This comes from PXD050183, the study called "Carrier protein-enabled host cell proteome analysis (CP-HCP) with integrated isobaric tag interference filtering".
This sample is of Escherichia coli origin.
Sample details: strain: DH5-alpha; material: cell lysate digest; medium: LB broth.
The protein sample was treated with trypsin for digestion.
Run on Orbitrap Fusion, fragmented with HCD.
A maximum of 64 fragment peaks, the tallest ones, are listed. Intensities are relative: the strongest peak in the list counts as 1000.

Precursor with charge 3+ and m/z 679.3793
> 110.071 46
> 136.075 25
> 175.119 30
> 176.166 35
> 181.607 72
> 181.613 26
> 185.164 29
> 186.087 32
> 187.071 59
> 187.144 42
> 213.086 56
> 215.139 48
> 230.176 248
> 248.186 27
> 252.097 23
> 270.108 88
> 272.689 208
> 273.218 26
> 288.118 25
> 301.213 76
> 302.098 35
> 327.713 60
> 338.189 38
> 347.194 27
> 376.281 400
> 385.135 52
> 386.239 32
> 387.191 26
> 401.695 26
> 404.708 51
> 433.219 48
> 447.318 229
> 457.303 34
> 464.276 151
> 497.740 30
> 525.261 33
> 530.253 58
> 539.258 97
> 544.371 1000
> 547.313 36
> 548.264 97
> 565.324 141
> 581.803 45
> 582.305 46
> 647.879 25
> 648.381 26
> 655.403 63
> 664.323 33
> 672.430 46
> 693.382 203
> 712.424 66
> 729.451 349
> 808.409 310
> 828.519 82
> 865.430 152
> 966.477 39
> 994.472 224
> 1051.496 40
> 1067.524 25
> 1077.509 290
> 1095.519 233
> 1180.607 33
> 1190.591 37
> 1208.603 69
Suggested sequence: [+229.1629]-AYTQDGETLVGQPAK[+229.1629] (prob. 99%)
Molecular formula: C84[13C]8H148N20[15N]2O29
Calculated monoisotopic mass: 2035.0992 Da
Precursor mass error: +8.3 ppm
Cleavages seen: 14 of 14
Peptide ends: one end was not made by the enzyme
Stretches of unproven order: none
Labelled peaks:
Imm-Y	136.075
int(GQ)	186.087
int(GE)	187.071
int(TL-CO)	187.144
int(TL)	215.139
y3^2	272.689
a1	273.218
b1	301.213
int(DGE)	302.098
y1	376.281
y2	447.318
b2	464.276
y3	544.371
b3-H2O	547.313
b3	565.324
y4-NH3	655.403
y4	672.430
b4	693.382
y5-NH3	712.424
y5	729.451
b5	808.409
y6	828.519
b6	865.430
a7	966.477
b7	994.472
a8	1067.524
b8-H2O	1077.509
b8	1095.519
a9	1180.607
b9-H2O	1190.591
b9	1208.603